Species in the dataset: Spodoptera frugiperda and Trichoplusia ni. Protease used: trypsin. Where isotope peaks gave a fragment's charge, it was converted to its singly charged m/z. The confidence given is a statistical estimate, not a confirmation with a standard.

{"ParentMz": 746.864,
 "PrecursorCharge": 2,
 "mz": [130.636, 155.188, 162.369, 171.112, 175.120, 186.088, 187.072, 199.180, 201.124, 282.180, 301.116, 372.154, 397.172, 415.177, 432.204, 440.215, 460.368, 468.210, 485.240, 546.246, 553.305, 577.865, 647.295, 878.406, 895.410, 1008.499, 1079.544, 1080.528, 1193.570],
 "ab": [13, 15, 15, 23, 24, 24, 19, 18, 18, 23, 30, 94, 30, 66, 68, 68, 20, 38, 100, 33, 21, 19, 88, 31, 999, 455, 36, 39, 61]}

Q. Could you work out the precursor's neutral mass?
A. By the relation M = (m/z − 1.00728) × 2, M is 1491.713 Da.

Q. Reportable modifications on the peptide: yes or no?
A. Yes, the peptide carries carbamidomethylation on C12.

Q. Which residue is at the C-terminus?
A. Residue: arginine (R).

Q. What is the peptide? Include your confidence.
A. LGENAIFTTNPC(+57.02)R [very strong]

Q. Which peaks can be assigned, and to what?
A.
* 175.120 = y1
* 432.204 = y3
* 546.246 = y4
* 647.295 = y5
* 895.410 = y7
* 1008.499 = y8
* 1079.544 = y9
* 1193.570 = y10
* 171.112 = b2
* 485.240 = b5
* 415.177 = y3-NH3
* 397.172 = b4-NH3
* 468.210 = b5-NH3
* 186.088 = NA internal
* 187.072 = GE internal
* 301.116 = GEN internal
* 372.154 = GENA internal

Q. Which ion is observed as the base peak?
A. The peak at m/z 895.410 is y7: the last 7 residues (FTTNPCR), charge 1+.

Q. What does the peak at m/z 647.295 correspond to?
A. The identity of the m/z 647.295 peak is y5: the last 5 residues (TNPCR), charge 1+.